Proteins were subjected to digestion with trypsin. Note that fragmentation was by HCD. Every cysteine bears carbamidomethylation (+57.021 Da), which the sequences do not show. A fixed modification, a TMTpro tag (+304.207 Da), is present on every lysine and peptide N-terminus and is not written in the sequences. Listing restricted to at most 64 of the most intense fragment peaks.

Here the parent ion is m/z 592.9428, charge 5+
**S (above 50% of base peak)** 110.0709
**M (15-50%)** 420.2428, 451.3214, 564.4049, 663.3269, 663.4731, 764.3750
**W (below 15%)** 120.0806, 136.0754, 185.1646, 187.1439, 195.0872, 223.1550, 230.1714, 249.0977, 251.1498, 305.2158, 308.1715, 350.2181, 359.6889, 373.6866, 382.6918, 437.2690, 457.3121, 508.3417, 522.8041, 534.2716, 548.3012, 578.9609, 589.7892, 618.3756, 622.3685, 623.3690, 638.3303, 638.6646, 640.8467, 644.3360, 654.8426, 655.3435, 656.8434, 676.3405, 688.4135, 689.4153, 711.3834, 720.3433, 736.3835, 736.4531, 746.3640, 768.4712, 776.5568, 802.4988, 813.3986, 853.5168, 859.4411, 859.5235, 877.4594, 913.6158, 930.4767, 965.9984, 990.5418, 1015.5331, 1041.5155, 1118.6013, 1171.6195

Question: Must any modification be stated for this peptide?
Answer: None to report.

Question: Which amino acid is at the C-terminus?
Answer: Lysine (K)

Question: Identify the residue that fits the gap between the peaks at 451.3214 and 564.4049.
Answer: Gap 113.0835: leucine or isoleucine (L/I), residue mass 113.0841.

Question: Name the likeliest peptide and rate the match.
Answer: DQDTLIQHGIHDGLTVHLVIK
Confidence: secure

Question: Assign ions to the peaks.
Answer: 451.3214 = y1; 564.4049 = y2; 663.4731 = y3; 776.5568 = y4; 913.6158 = y5; 457.3121 = y5^2; 768.4712 = y11^2; 853.5168 = y13^2; 420.2428 = b1; 548.3012 = b2; 663.3269 = b3; 764.3750 = b4; 877.4594 = b5; 990.5418 = b6; 1118.6013 = b7; 656.8434 = b9^2; 578.9609 = b13^3; 746.3640 = b4-H2O; 859.4411 = b5-H2O; 965.9984 = b15-H2O^2; 1015.5331 = b16-H2O^2; 736.3835 = a4; 195.0872 = HG internal; 223.1550 = IH-CO internal; 251.1498 = IH internal; 308.1715 = HGI internal; 350.2181 = VHL internal; 110.0709 = Imm-H; 305.2158 = intact tag

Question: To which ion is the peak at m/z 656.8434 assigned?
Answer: The annotation at m/z 656.8434 is b9^2, which stands for the first 9 residues (DQDTLIQHG), charge 2+.

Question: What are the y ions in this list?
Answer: y1, y2, y3, y4, y5, y11 and y13.

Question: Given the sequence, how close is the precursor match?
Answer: m/z calculated: 592.9421. Resulting error: +1.2 ppm.